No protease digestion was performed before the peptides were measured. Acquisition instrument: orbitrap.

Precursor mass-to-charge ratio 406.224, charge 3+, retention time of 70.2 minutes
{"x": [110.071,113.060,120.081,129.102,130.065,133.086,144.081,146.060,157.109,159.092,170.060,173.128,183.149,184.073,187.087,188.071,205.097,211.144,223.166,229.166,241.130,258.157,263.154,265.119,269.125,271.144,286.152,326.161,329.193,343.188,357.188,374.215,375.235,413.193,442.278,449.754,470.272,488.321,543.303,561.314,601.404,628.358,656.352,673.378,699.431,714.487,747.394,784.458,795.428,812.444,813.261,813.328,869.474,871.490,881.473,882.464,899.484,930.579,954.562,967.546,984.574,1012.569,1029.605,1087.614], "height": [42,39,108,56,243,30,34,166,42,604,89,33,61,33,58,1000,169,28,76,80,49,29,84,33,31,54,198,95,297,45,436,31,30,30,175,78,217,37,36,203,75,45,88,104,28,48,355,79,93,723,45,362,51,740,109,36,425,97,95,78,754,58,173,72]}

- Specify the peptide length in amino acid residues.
  It has 9 residues.

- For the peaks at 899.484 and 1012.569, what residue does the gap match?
  With a residue mass of 113.084, leucine or isoleucine (L/I) matches the gap of 113.085.

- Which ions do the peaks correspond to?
  205.10 [y(1) +W], 561.31 [y(4) +RSL], 747.39 [y(5) +W], 286.15 [b(2) +RE], 357.19 [b(3) +A], 470.27 [b(4) +I], 656.35 [b(5) +W], 899.48 [b(7) +RS], 1012.57 [b(8) +L], 187.09 [y(1)-H2O], 543.30 [y(4)-H2O], 269.13 [b(2)-NH3], 795.43 [b(6)-NH3], 881.47 [b(7)-H2O], 882.46 [b(7)-NH3], 258.16 [a(2)], 329.19 [a(3)], 442.28 [a(4)], 628.36 [a(5)], 871.49 [a(7)], 984.57 [a(8)], 343.19 [internal WR], 159.09 [Imm-W]

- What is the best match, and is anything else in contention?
  REAIWRSLW 99%

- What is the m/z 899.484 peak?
  Assignment for m/z 899.484: b(7), i.e. the first 7 residues (REAIWRS), charge 1+.

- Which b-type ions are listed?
  b2, b3, b4, b5, b7 and b8.

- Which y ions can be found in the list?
  y1, y4 and y5.